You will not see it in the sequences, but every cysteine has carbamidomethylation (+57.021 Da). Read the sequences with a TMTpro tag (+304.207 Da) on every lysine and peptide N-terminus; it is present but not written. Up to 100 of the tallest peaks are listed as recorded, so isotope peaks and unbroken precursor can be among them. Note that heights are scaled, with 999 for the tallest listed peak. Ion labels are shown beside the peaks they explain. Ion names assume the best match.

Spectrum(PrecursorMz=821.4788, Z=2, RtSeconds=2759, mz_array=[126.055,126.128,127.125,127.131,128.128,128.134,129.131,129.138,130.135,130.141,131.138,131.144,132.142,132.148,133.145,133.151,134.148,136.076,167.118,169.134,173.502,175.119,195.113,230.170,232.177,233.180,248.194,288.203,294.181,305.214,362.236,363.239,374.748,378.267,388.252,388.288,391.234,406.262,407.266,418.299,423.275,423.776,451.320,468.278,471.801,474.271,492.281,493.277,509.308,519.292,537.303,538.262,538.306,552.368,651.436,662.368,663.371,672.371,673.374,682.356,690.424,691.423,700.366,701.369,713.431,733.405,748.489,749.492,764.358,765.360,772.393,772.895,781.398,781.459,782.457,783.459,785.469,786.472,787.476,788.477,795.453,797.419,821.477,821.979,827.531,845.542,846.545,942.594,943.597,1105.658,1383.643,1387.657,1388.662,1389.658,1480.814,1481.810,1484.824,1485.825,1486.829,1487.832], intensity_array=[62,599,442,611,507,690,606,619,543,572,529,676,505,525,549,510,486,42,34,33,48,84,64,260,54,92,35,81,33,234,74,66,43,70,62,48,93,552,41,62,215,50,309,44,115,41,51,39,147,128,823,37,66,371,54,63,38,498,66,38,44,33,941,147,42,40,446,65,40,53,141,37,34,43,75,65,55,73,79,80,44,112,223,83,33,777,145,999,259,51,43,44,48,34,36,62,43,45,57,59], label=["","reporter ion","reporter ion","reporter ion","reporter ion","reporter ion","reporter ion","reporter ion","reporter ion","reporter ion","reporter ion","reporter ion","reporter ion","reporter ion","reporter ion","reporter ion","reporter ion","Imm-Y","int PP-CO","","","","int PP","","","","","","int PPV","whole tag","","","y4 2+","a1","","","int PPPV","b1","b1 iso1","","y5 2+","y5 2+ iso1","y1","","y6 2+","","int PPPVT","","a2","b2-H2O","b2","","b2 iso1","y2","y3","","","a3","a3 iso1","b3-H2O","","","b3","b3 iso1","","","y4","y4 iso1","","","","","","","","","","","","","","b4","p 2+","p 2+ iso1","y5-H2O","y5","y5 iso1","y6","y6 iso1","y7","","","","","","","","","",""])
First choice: TMYPPPVTK (firm, 99%)
PTMs: only the fixed ones
Molecular formula: C64[13C]14H126N12[15N]4O19S
Cleavages seen: 8 of 8
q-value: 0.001
Measured neutral mass: 1640.943 Da

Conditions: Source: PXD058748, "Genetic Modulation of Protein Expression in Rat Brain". Species: Rattus norvegicus. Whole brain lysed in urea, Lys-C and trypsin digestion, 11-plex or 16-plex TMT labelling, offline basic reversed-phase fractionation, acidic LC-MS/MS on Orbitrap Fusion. Conditions of this sample: material: whole brain. The digesting enzyme was trypsin. Data were collected with HCD fragmentation on Orbitrap Fusion.